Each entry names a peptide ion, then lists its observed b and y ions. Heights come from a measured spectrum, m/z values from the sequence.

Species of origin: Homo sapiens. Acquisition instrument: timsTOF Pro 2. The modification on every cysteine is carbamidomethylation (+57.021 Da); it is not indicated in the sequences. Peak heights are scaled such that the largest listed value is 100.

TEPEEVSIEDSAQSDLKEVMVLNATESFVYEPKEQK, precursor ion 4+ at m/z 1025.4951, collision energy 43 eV
	328.15=100 "b3"
	586.24=60 "b5"
	629.36=54 "y5"
	692.34=51 "y11 2+"
	758.40=89 "y6"
	778.39=100 "y13 2+"
	885.42=77 "b8"
	921.47=95 "y7"
	1007.00=30 "y17 2+"
	1020.54=41 "y8"
	1043.99=89 "b19 2+"
	1383.68=69 "y11"
	1484.73=79 "y12"

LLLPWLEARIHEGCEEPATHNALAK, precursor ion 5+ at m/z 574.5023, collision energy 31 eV
	227.18=54 "b2"
	327.19=56 "y6 2+"
	340.26=48 "b3"
	377.71=100 "y7 2+"
	402.27=28 "y4"
	413.23=48 "y8 2+"
	437.31=46 "b4"
	461.76=95 "y9 2+"
	516.31=22 "y5"
	653.37=53 "y6"
	699.33=33 "y13 2+"
	736.42=35 "b12 2+"
	754.42=60 "y7"
	763.85=60 "y14 2+"
	825.46=23 "y8"
	832.38=30 "y15 2+"
	888.92=56 "y16 2+"
	922.51=79 "y9"
	1051.55=4 "y10"
	1067.01=11 "y19 2+"
	1123.55=45 "y20 2+"
	1397.65=20 "y13"

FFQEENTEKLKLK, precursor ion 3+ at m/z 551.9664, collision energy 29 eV
	260.20=31 "y2"
	295.14=85 "b2"
	388.29=38 "y3"
	487.31=51 "y8 2+"
	501.38=25 "y4"
	552.25=64 "b4"
	616.35=100 "y10 2+"
	680.38=66 "y11 2+"
	697.85=52 "b11 2+"
	753.91=50 "y12 2+"
	754.39=12 "b12 2+"
	758.51=45 "y6"
	795.33=29 "b6"
	859.56=25 "y7"
	973.60=49 "y8"
	1102.65=32 "y9"
	1266.60=19 "b10"

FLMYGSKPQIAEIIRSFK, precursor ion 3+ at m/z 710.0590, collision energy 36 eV
	261.16=100 "b2"
	392.20=76 "b3"
	537.31=54 "y4"
	650.40=89 "y5"
	651.38=41 "y11 2+"
	739.89=74 "b13 2+"
	758.95=90 "y13 2+"
	763.48=44 "y6"
	787.46=38 "y14 2+"
	827.41=46 "b7"
	868.99=92 "y15 2+"
	892.53=51 "y7"
	934.51=91 "y16 2+"
	963.56=47 "y8"
	991.05=59 "y17 2+"
	991.53=62 "b17 2+"
	1301.76=53 "y11"

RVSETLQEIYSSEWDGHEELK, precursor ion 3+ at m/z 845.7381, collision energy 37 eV
	472.25=38 "b8 2+"
	518.28=57 "y4"
	528.79=100 "b9 2+"
	610.32=85 "b10 2+"
	686.38=68 "b6"
	712.36=61 "y6"
	814.44=42 "b7"
	943.48=50 "b8"
	1056.57=42 "b9"
	1138.51=100 "b19 2+"
	1229.54=45 "y10"
	1316.58=18 "y11"

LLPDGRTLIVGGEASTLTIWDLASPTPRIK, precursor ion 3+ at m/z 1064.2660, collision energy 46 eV
	711.45=100 "y6"
	749.42=49 "y13 2+"
	798.48=53 "y7"
	869.52=39 "y8"
	898.00=40 "b18 2+"
	1097.63=45 "y10"
	1197.16=50 "b23 2+"
	1283.71=36 "y11"
	1321.75=55 "b13"
	1482.81=53 "y28 2+"

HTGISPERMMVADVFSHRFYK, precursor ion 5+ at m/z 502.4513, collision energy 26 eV
	409.22=43 "b4"
	419.22=46 "y6 2+"
	439.73=35 "b8 2+"
	492.76=57 "y7 2+"
	496.25=22 "b5"
	505.25=100 "b9 2+"
	542.29=38 "y8 2+"
	570.77=55 "b10 2+"
	599.80=42 "y9 2+"
	613.35=35 "y4"
	620.30=42 "b11 2+"
	635.32=14 "y10 2+"
	713.33=49 "b13 2+"
	750.38=40 "y12 2+"
	750.40=14 "y5"
	762.87=53 "b14 2+"
	837.44=20 "y6"
	984.51=34 "y7"
	1007.00=37 "y16 2+"
	1083.57=30 "y8"
	1140.53=26 "b10"

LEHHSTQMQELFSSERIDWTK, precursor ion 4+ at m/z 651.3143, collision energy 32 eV
	243.13=27 "b2"
	275.14=41 "y4 2+"
	380.19=57 "b3"
	417.20=57 "b7 2+"
	517.25=25 "b4"
	517.77=41 "y8 2+"
	546.75=77 "b9 2+"
	549.27=38 "y4"
	561.28=40 "y9 2+"
	611.27=30 "b10 2+"
	634.82=100 "y10 2+"
	691.36=40 "y11 2+"
	705.33=21 "b6"
	755.88=57 "y12 2+"
	819.91=42 "y13 2+"
	833.39=31 "b7"
	885.43=28 "y14 2+"
	947.49=51 "y7"
	964.43=49 "b8"

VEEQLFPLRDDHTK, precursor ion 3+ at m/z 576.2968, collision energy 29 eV
	248.16=48 "y2"
	358.16=66 "b3"
	385.22=89 "y3"
	486.22=51 "b4"
	491.26=96 "y8 2+"
	500.25=35 "y4"
	564.79=74 "y9 2+"
	599.30=51 "b5"
	621.34=47 "y10 2+"
	685.36=49 "y11 2+"
	740.36=70 "b12 2+"
	746.37=11 "b6"
	749.89=100 "y12 2+"
	771.37=56 "y6"
	814.41=59 "y13 2+"
	884.46=63 "y7"
	981.51=42 "y8"
	1128.58=27 "y9"
	1479.72=39 "b12"

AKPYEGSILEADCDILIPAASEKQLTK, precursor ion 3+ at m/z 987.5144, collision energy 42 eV
	536.80=89 "y10 2+"
	593.35=57 "y11 2+"
	617.40=32 "y5"
	646.32=42 "b6"
	706.43=62 "y13 2+"
	733.35=32 "b7"
	775.35=83 "b14 2+"
	831.89=75 "b15 2+"
	833.47=44 "y7"
	888.43=53 "b16 2+"
	944.97=100 "b17 2+"
	959.52=34 "b9"
	1058.05=66 "y19 2+"
	1072.60=42 "y10"
	1159.60=36 "b11"
	1185.68=41 "y11"
	1186.62=43 "y22 2+"
	1251.14=27 "y23 2+"
	1298.77=22 "y12"
	1381.20=12 "y25 2+"
	1662.77=12 "b15"

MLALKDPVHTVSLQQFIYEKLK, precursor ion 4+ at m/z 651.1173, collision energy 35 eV
	260.20=60 "y2"
	316.17=50 "b3"
	388.29=50 "y3"
	429.25=29 "b4"
	503.28=42 "b9 2+"
	517.33=42 "y4"
	557.35=20 "b5"
	603.34=55 "b11 2+"
	646.86=50 "b12 2+"
	655.38=26 "y10 2+"
	672.37=15 "b6"
	680.40=100 "y5"
	698.90=13 "y11 2+"
	703.40=43 "b13 2+"
	748.43=35 "y12 2+"
	767.43=42 "b14 2+"
	769.43=34 "b7"
	793.48=77 "y6"
	831.46=55 "b15 2+"
	867.48=28 "y14 2+"
	868.50=36 "b8"
	904.99=36 "b16 2+"
	917.02=33 "y15 2+"
	940.55=35 "y7"
	965.54=36 "y16 2+"
	1005.55=32 "b9"
	1068.61=21 "y8"
	1106.60=22 "b10"
	1107.58=22 "b19 2+"
	1205.67=31 "b11"

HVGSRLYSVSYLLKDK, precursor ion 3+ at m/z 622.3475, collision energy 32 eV
	237.13=57 "b2"
	262.14=100 "y2"
	390.23=59 "y3"
	390.24=34 "y6 2+"
	450.74=22 "b8 2+"
	483.29=42 "y8 2+"
	500.27=69 "b9 2+"
	503.32=82 "y4"
	543.79=90 "b10 2+"
	608.33=82 "y10 2+"
	616.40=71 "y5"
	625.32=58 "b11 2+"
	650.37=64 "b6"
	664.88=52 "y11 2+"
	681.86=94 "b12 2+"
	738.40=92 "b13 2+"
	779.47=34 "y6"
	786.44=21 "y13 2+"
	802.45=72 "b14 2+"
	813.44=23 "b7"
	814.95=69 "y14 2+"
	859.96=87 "b15 2+"
	864.49=54 "y15 2+"
	866.50=59 "y7"
	900.47=80 "b8"
	965.57=37 "y8"
	999.54=56 "b9"
	1215.66=13 "y10"
	1249.63=11 "b11"
	1475.80=38 "b13"

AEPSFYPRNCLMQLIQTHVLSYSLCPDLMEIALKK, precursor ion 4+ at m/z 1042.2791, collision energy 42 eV
	579.33=80 "y10 2+"
	659.35=87 "y11 2+"
	695.30=56 "b6"
	715.89=90 "y12 2+"
	832.50=88 "y7"
	840.94=100 "y14 2+"
	945.58=78 "y8"
	974.97=64 "b16 2+"
	1059.06=98 "y18 2+"
	1157.66=42 "y10"
	1350.73=8 "y23 2+"

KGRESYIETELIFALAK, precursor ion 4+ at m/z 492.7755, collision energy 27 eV
	331.23=48 "y3"
	331.72=33 "y6 2+"
	402.27=13 "y4"
	417.73=53 "b7 2+"
	482.25=14 "b8 2+"
	532.77=50 "b9 2+"
	549.34=91 "y5"
	597.29=42 "b10 2+"
	653.84=100 "b11 2+"
	662.42=36 "y6"
	710.38=36 "b12 2+"
	775.51=13 "y7"
	819.43=12 "b14 2+"
	834.45=35 "b7"
	904.55=19 "y8"
	963.49=55 "b8"
	1193.58=19 "b10"
	1306.66=16 "b11"